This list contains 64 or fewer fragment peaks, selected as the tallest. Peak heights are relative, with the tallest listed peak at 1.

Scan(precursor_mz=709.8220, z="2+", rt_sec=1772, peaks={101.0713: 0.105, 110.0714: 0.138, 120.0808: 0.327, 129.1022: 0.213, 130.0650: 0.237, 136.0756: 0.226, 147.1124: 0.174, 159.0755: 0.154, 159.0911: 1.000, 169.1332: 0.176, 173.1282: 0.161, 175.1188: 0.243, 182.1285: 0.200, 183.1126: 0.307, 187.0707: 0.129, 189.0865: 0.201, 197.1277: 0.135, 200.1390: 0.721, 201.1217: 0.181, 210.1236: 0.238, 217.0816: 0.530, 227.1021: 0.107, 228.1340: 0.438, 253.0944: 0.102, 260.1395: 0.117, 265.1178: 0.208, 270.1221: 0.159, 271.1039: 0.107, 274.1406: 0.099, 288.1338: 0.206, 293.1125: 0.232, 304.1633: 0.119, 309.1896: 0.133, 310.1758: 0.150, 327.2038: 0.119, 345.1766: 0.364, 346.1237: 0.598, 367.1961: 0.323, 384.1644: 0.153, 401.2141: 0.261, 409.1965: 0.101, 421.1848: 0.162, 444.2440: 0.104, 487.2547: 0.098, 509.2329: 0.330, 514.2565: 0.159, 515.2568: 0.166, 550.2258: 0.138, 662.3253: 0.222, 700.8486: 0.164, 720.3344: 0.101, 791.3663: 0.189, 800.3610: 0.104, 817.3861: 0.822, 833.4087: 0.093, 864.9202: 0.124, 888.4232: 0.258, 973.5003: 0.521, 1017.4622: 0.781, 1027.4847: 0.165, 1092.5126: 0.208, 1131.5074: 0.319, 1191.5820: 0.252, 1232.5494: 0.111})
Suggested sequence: WTNPEEFNPER (confident)
Mods: none
Chemical formula: C63H87N17O21
Precursor mass error: +2.3 ppm
Share of listed intensity explained: 30%
Backbone bonds with an ion: 9 of 10
Order not shown by the fragments: P4-E5
Peak labels:
m/z 159.09: imm. W
m/z 1017.46: y8
m/z 509.23: y8(2+)
m/z 120.08: imm. F
m/z 1131.51: y9
m/z 401.21: y3
m/z 175.12: y1
m/z 662.33: y5
m/z 288.13: b2
m/z 791.37: y6
m/z 515.26: y4
m/z 270.12: b2-18
m/z 384.16: b3-18
m/z 304.16: y2
m/z 260.14: a2
m/z 1232.55: y10
Probable co-eluting peptide: QVVGFAPGIEC(cam)NK (2+, m/z 709.85): y1 147.11, b2 228.13, b3 327.20, y3 421.18, y4 550.23, y6 720.33, y7 817.39, y8 888.42, y10 1092.51, y11 1191.58

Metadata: Sampled organism(s): Arabidopsis thaliana. Anthers at flower stages 12-15 were collected; proteins were immunoprecipitated via the FLAG or GFP tag and analysed by LC-MS/MS on an LTQ instrument. Recorded for this sample: material: anthers; time: flower stage 12-15; genotype: wild type; extract: anti-FLAG immunoprecipitation. enzyme=trypsin. Instrument: LTQ, HCD.